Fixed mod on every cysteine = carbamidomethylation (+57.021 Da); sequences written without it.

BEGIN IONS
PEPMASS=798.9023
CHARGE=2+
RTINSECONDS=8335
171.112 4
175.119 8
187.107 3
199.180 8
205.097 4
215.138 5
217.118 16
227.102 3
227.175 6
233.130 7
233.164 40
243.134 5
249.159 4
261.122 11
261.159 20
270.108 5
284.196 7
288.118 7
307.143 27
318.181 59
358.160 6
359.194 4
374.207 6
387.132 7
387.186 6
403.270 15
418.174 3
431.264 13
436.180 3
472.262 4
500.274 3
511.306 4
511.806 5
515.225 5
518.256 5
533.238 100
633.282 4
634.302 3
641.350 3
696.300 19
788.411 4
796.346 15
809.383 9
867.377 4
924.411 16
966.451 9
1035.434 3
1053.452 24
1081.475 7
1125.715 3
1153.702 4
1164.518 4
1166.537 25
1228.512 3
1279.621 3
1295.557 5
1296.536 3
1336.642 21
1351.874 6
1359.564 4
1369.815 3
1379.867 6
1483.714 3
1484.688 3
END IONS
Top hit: IFGLLEDLYPECK
Probability correct: 99%
Molecular formula: C74H113N15O22S
Theoretical neutral mass: 1595.7905 Da
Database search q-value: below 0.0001
Protein match: Cysteine--tRNA ligase (cysS, O67163)
Protein's organism: Aquifex aeolicus
Fragment matches: 171.11 internal GL, 199.18 internal LL-CO, 205.10 internal FG, 215.14 internal LE-CO, 227.10 internal PE, 227.18 internal LL, 233.13 internal YP-CO, 233.16 a2+, 243.13 internal LE, 261.12 internal YP, 261.16 b2+, 284.20 internal GLL, 307.14 y2+, 318.18 b3+, 358.16 internal LED, 374.21 internal LYP, 387.13 internal PEC, 403.27 a4+, 418.17 y3-H2O+, 431.26 b4+, 436.18 y3+, 515.23 y4-H2O+, 533.24 y4+, 696.30 y5+, 788.41 b7+, 809.38 y6+, 924.41 y7+, 1035.43 y8-H2O+, 1053.45 y8+, 1166.54 y9+, 1279.62 y10+, 1336.64 y11+, 1483.71 y12+
Probable second peptide in the scan: ATDVLYPYLMM[Oxidation]DGIYDEVDR [z=3] - 175.12 y1+, 288.12 b3+, 387.19 b4+, 500.27 b5+, 518.26 y4+, 633.28 y5+, 796.35 y6+, 966.45 y8+, 1081.48 y9+, 1228.51 y10+

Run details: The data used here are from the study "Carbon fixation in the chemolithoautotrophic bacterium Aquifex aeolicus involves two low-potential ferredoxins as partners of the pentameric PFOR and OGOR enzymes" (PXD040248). The biological source of the sample is Aquifex aeolicus. Sample details: strain: VF5; material: cells; medium: SME mineral medium with thiosulfate under H2/CO2; time: late exponential phase; extract: total protein extract (5% SDS), S-Trap digestion. Peptides were generated by digestion with trypsin. Instrument: Q Exactive; fragmentation: HCD.